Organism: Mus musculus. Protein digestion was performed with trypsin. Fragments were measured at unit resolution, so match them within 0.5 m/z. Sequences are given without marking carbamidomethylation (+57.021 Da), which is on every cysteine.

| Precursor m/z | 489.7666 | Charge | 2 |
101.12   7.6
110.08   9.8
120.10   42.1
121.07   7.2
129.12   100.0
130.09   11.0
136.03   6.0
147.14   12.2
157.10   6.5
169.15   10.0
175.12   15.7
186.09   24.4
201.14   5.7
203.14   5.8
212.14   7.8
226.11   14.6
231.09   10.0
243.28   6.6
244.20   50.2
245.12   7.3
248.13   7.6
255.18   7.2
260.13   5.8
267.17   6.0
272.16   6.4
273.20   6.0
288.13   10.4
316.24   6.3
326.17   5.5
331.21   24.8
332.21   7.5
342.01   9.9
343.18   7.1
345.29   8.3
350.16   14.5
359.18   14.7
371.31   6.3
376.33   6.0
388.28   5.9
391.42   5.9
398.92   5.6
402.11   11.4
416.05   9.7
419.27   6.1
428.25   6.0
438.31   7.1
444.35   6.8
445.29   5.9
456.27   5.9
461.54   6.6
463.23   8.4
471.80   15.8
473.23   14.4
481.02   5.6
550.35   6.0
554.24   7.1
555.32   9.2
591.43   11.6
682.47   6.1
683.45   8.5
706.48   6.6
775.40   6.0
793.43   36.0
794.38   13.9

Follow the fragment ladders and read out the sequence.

Charge 2+ and m/z 489.7666 put the neutral mass of the precursor at 977.519 Da.

Stepping through the y ions from the C-terminus, beginning from water plus a proton (19.018):
y1 147.14: +128.12 = K/Q
y2 244.20: +97.06 = P
y3 331.21: +87.01 = S
y4 444.35: +113.14 = L/I
y5 591.43: +147.08 = F
y6 706.48: +115.05 = D
y7 793.43: +86.95 = S
Beyond the last y ion, up to the whole peptide (MH+): 185.10 = a gap that could be A + N, or G + K/Q

b-ion ladder, read starting at the N-terminus, from a single proton (1.007):
b2 186.09: +185.08 = a gap that could be A + N, or G + K/Q
b3 273.20: +87.11 = S
b4 388.28: +115.08 = D

Sequence with mass gaps: {185.08}SDFLSP(K/Q). Read L as L or I.

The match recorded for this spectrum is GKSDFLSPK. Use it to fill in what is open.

GK weighs 185.116, for the gap of 185.08.
Whole peptide: calculated 977.518 Da, measured 977.519.

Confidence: near certain, 99%
Peaks accounted for: 129.12 [y1-H2O]; 244.20 [y2]; 120.10 [Imm-F]; 793.43 [y7]; 331.21 [y3]; 186.09 [b2]; 226.11 [y2-H2O]; 794.38 [y7 M+1]; 147.14 [y1]; 591.43 [y5]; 169.15 [b2-NH3]; 255.18 [b3-H2O]; 444.35 [y4]; 706.48 [y6]; 273.20 [b3]; 775.40 [y7-H2O]; 388.28 [b4]